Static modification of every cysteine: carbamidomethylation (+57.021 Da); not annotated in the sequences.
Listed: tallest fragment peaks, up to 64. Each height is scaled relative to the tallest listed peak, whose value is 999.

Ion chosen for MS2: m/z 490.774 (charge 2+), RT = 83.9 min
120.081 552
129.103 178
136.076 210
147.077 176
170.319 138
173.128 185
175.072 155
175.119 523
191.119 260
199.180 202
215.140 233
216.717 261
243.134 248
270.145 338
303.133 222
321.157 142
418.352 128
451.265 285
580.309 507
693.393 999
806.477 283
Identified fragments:
| m/z | ion |
|---|---|
| 136.076 | Imm-Y |
| 147.077 | a2 |
| 175.072 | b2 |
| 175.119 | y1 |
| 215.140 | internal-LE-CO |
| 243.134 | internal-LE |
| 270.145 | b3-H2O |
| 321.157 | y2-NH3 |
| 451.265 | y3 |
| 580.309 | y4 |
| 693.393 | y5 |
| 806.477 | y6 |
Top candidate: SSILELYR
Posterior probability: 99%
Could also be: n/a
Monoisotopic mass: 979.5338 Da
Explained intensity: 66%
Bonds covered: 5 of 7
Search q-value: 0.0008
From protein: Nephrocystin 3-like N-terminal domain-containing protein (KXV57_000471, A0A9P8N8D5)
Protein positions: 685-692
Species: Aspergillus fumigatus

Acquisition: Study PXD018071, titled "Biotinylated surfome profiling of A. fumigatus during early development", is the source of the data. The sample analysed here came from Aspergillus fumigatus CEA10. For digestion, trypsin was used. Spectrometer: Q Exactive HF.